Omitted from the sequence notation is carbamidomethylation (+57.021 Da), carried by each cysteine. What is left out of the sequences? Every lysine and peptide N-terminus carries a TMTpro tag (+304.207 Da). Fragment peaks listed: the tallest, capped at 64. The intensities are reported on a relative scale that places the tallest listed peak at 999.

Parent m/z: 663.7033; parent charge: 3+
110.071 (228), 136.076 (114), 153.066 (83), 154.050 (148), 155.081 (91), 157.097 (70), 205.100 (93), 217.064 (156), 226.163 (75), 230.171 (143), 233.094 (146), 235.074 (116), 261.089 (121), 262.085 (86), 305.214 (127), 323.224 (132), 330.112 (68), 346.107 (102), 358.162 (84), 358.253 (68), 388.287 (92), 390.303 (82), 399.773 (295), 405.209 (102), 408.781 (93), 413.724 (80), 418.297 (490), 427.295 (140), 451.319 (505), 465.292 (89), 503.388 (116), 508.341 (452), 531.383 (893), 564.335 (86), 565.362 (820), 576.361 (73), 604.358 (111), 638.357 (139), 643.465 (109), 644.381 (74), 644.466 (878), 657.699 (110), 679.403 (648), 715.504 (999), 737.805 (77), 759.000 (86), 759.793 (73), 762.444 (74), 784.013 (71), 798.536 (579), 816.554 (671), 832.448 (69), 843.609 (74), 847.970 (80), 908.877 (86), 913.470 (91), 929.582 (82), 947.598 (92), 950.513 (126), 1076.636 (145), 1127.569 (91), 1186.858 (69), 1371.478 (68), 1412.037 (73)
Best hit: LLLATMESM[+15.9949]NGGK
Probability: 0.99
Not ruled out: -
Modified residues: oxidation on M9
Calculated monoisotopic mass: 1988.0932 Da
Share of listed intensity explained: 71%
Bonds covered: 12 of 12
Observed mass: 1988.088 Da
Assignments: 451.319 y_1, 226.163 y_1(2+), 508.341 y_2, 565.362 y_3, 679.403 y_4, 413.724 y_5(2+), 913.470 y_6, 418.297 b_1, 531.383 b_2, 644.466 b_3, 715.504 b_4, 816.554 b_5, 947.598 b_6, 1076.636 b_7, 762.444 y_5-64, 405.209 y_5-17(2+), 798.536 b_5-18, 929.582 b_6-18, 390.303 a_1, 503.388 a_2, 657.699 prec-18(3+), 205.100 int(TM-28), 217.064 int(SM[+15.9949]-18), 233.094 int(TM), 235.074 int(SM[+15.9949]), 261.089 int(ME), 262.085 int(M[+15.9949]N), 305.214 intact tag

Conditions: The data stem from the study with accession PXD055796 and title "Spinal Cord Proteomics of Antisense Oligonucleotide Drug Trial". Sample from Homo sapiens. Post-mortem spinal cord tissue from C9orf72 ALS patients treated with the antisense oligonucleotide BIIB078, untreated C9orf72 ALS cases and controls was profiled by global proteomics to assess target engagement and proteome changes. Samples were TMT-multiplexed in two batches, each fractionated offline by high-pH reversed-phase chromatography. Sample conditions: run type: fraction series; material: spinal cord tissue; extract: high-pH reversed-phase peptide fraction; fraction: 25. The digest was prepared with trypsin. Fragmentation: HCD; instrument: Orbitrap Astral.